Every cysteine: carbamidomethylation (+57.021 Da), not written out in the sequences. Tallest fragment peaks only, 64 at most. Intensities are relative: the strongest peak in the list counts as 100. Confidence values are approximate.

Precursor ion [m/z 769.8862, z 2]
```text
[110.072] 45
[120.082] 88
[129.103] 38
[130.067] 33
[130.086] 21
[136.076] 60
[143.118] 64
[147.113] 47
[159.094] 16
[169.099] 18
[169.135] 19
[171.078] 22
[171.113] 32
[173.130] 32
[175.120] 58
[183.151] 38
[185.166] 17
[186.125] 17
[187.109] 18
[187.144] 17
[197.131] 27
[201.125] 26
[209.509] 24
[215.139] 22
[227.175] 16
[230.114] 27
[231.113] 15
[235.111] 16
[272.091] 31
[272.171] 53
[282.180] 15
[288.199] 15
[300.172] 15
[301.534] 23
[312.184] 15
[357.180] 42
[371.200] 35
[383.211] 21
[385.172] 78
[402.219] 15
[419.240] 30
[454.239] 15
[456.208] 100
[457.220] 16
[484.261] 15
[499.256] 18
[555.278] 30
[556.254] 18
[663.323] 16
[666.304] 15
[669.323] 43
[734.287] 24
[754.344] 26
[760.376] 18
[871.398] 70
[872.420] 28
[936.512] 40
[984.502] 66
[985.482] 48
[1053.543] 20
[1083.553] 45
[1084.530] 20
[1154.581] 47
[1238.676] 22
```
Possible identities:
1) (+27.99)-QDIAVISDSYFPR	90%
Error: +10.8 ppm
Share of listed intensity explained: 39%
Cleavages seen: 9 of 12
Protein match: Laminin subunit gamma-1 (LAMC1, P11047)
Position in protein: 545-557
Protein's organism: Homo sapiens
Measured neutral mass: 1537.758 Da
Annotation: 120.08 -> imm F | 136.08 -> imm Y | 175.12 -> y1 | 272.09 -> b2 | 272.17 -> y2 | 357.18 -> a3 | 385.17 -> b3 | 402.22 -> y3-NH3 | 419.24 -> y3 | 456.21 -> b4 | 555.28 -> b5 | 669.32 -> y5 | 871.40 -> y7 | 1083.55 -> y9 | 1154.58 -> y10

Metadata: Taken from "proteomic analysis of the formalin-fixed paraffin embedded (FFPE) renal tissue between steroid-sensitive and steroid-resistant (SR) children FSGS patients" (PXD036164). The sample derives from Homo sapiens. Pediatric focal segmental glomerulosclerosis patients were compared by steroid response to find proteins and pathways linked to steroid resistance. Formalin-fixed paraffin-embedded renal biopsies from steroid-sensitive and steroid-resistant patients were profiled by label-free LC-MS/MS proteomics. Conditions of this sample: material: kidney biopsy, formalin-fixed paraffin-embedded; clinical group: focal segmental glomerulosclerosis (children). Proteins were proteolysed with trypsin. The fragmentation method was HCD, and the measurements were made on Q Exactive HF.